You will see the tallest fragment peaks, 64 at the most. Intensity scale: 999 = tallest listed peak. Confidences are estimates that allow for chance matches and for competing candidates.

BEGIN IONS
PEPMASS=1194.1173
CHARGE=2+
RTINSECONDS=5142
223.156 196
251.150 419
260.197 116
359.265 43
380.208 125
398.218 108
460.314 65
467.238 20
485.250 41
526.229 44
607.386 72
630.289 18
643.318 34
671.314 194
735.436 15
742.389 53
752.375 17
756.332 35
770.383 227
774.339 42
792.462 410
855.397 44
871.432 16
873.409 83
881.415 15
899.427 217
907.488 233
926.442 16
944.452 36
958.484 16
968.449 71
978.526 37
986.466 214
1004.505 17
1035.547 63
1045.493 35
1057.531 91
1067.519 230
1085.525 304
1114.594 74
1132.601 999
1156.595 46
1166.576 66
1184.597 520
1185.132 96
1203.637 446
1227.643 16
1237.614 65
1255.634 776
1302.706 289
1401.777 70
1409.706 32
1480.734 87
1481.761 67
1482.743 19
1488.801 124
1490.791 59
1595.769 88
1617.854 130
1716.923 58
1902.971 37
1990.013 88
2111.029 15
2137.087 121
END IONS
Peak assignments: y2 (260.197) | y3 (359.265) | y4 (460.314) | y5 (607.386) | y6 (735.436) | y7 (792.462) | y8 (907.488) | y9 (978.526) | y10 (1035.547) | y11 (1132.601) | y12 (1203.637) | y13 (1302.706) | y14 (1401.777) | y15 (1488.801) | y16 (1617.854) | y17 (1716.923) | y19 (1902.971) | y20 (1990.013) | y21 (2137.087) | b2 (251.150) | b3 (398.218) | b4 (485.250) | b6 (671.314) | b7 (770.383) | b8 (899.427) | b9 (986.466) | b10 (1085.525) | b11 (1184.597) | b12 (1255.634) | b14 (1409.706) | b15 (1480.734) | b16 (1595.769) | y11-H2O (1114.594) | b3-H2O (380.208) | b4-H2O (467.238) | b7-H2O (752.375) | b8-H2O (881.415) | b9-H2O (968.449) | b10-H2O (1067.519) | b11-H2O (1166.576) | b12-H2O (1237.614) | b21-NH3 (2111.029) | a2 (223.156) | a6 (643.318) | a7 (742.389) | a8 (871.432) | a10 (1057.531) | a11 (1156.595) | a12 (1227.643) | internal PGADGQ (526.229)
Interpretation: HLFSGEVESVVAPGADGQFTVLK (near certain)
Mods: none
Precursor mass error: +1.3 ppm
Backbone bonds with an ion: 19 of 22
Measured neutral mass: 2386.220 Da
Order not fixed by the main ion series: H1-L2, G5-E6, L22-K23

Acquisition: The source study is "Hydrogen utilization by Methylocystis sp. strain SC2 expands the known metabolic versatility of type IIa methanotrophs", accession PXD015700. Taxon: Methylocystis hydrogenophila. Recorded for this sample: strain: SC2; material: cells. The digestion used trypsin. Analysis was carried out on Q Exactive.